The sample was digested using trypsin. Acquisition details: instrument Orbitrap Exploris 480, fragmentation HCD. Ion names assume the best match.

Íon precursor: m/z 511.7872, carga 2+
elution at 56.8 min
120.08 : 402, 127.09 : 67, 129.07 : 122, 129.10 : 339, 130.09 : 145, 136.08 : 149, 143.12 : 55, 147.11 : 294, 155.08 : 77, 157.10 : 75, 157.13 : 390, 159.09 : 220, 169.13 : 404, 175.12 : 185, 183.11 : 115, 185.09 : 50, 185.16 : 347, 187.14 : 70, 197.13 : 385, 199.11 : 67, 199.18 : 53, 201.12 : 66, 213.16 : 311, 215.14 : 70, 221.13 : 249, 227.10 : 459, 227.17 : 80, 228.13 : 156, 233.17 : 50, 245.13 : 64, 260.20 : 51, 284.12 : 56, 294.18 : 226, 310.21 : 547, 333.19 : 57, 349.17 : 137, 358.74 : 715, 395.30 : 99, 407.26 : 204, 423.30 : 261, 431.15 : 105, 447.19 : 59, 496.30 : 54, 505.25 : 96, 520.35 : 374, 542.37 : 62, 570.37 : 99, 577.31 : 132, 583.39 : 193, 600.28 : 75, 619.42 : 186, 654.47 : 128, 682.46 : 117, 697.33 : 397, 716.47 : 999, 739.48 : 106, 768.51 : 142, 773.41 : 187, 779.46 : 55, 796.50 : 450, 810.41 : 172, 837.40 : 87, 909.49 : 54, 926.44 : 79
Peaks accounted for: y(1) = 175.12, y(4) = 600.28, y(5) = 697.33, y(5)^2+ = 349.17, y(6) = 810.41, y(7) = 909.49, b(2) = 213.16, b(4) = 423.30, a(2) = 185.16, a(4) = 395.30, internal-VLP = 310.21, F immonium = 120.08, Y immonium = 136.08
Putative IDs:
#1 IVLPYFDR, 0.99
Modified residues: none; Share of listed intensity explained: 26%; Bond coverage: 5 of 7; Observed mass: 1021.560 Da; Order not fixed by the main ion series: Y5-D7